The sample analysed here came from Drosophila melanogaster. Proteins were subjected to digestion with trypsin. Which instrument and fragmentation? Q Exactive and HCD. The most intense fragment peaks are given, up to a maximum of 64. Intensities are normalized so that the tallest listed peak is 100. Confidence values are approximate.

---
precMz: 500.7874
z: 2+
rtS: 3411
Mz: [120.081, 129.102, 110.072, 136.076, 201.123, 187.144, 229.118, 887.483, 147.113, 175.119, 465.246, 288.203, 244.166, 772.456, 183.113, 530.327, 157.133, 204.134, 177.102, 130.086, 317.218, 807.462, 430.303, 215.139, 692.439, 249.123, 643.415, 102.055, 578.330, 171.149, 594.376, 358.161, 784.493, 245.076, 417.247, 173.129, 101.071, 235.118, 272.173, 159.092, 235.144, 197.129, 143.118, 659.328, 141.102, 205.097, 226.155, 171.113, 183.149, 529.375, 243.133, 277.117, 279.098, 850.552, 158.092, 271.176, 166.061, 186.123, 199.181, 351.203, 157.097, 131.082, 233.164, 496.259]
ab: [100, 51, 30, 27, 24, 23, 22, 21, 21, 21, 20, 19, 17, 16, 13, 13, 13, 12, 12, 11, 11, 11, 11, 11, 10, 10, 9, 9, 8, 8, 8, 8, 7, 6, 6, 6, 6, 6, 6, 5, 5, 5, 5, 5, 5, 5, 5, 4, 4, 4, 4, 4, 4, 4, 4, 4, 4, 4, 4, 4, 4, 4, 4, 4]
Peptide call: IDEILELR (prob. 99%)
Theoretical neutral mass: 999.5601 Da
Mass error: +0.2 ppm
Share of listed intensity explained: 23%
Backbone bonds with an ion: 7 of 7
Precursor neutral mass: 999.560 Da
Residues the ladder does not order: none
Annotation: 175.12 (y1); 288.20 (y2); 417.25 (y3); 530.33 (y4); 643.42 (y5); 772.46 (y6); 887.48 (y7); 229.12 (b2); 358.16 (b3); 158.09 (y1-NH3); 271.18 (y2-NH3); 201.12 (a2); 102.06 (Imm-E)